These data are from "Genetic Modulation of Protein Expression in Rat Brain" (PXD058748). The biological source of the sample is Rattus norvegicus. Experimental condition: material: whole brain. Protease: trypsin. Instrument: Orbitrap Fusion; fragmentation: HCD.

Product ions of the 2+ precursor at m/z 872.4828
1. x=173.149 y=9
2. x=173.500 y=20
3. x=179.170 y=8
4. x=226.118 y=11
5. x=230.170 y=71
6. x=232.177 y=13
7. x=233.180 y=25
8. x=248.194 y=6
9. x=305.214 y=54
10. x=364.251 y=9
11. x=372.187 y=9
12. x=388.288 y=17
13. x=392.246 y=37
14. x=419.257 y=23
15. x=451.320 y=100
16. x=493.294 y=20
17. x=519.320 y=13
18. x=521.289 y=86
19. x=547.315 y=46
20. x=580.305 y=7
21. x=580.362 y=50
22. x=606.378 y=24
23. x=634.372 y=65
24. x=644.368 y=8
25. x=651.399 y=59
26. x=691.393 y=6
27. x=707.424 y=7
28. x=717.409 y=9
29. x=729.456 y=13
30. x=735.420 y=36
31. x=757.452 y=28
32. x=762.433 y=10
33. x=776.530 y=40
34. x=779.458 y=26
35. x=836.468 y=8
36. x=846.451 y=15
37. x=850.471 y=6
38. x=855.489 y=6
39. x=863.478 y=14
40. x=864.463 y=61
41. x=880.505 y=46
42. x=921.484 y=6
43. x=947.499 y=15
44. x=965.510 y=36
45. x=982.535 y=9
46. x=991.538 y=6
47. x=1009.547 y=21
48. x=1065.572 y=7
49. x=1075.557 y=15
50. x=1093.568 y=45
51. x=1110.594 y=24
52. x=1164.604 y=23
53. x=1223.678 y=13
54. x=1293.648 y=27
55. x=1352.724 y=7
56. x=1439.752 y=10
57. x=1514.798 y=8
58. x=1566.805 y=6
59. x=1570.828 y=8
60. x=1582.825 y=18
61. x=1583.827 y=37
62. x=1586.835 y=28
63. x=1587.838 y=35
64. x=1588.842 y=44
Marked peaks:
  451.320 y1
  521.289 b2
  634.372 b3
  864.463 b5
  651.399 y3
  305.214 cleaved tag
  580.362 y2
  880.505 y5
  1093.568 b7
  392.246 b1
  735.420 b4
  965.510 b6
  1293.648 b9
  779.458 y4
  1110.594 y7
  606.378 a3
  1164.604 b8
  1009.547 y6
  493.294 a2
  846.451 b5-H2O
  1075.557 b7-H2O
  947.499 b6-H2O
  863.478 precursor-H2O++
  1223.678 y8
  762.433 y4-NH3
  364.251 a1
  717.409 b4-H2O
  836.468 a5
  1352.724 y9
  1065.572 a7
  707.424 a4
  991.538 y6-H2O
Interpretation: (+304.21)-SELTETQAEK(+304.21) (prob. 0.99)
Modified residues: a TMTpro tag on the N-terminus and a TMTpro tag on K10
Elemental formula: C62[13C]14H128N14[15N]4O27
Monoisotopic mass: 1742.9547 Da
Explained intensity: 62%
Cleavages seen: 9 of 9
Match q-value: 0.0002
Observed mass: 1742.951 Da